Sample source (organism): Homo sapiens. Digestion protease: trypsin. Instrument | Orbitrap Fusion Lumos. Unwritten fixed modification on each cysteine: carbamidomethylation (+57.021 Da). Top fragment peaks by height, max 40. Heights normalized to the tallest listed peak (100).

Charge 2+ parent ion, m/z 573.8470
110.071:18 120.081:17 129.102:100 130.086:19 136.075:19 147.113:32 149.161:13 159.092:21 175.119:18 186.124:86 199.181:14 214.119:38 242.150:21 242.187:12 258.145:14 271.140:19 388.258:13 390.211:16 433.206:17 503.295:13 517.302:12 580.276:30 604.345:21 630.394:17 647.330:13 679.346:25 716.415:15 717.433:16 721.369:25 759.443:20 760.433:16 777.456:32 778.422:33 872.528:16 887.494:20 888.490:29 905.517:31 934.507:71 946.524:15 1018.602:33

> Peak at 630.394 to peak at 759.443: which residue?
The gap is 129.049, which matches glutamate (E), residue mass 129.043.

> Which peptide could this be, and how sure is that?
KLQFLELQK
Confidence: 99%

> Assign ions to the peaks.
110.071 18 ?
120.081 17 imm(F)
129.102 100 y1-18
130.086 19 y1-17
136.075 19 ?
147.113 32 y1
149.161 13 ?
159.092 21 ?
175.119 18 ?
186.124 86 ?
199.181 14 ?
214.119 38 ?
242.150 21 ?
242.187 12 b2
258.145 14 y2-17
271.140 19 ?
388.258 13 y3
390.211 16 ?
433.206 17 ?
503.295 13 ?
517.302 12 y4
580.276 30 ?
604.345 21 ?
630.394 17 b5
647.330 13 ?
679.346 25 ?
716.415 15 ?
717.433 16 ?
721.369 25 ?
759.443 20 b6
760.433 16 y6-17
777.456 32 y6
778.422 33 ?
872.528 16 b7
887.494 20 y7-18
888.490 29 y7-17
905.517 31 y7
934.507 71 ?
946.524 15 ?
1018.602 33 y8

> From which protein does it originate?
RAD50-interacting protein 1 (RINT1, Q6NUQ1), residues 502 to 510.

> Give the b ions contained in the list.
b2, b5, b6 and b7.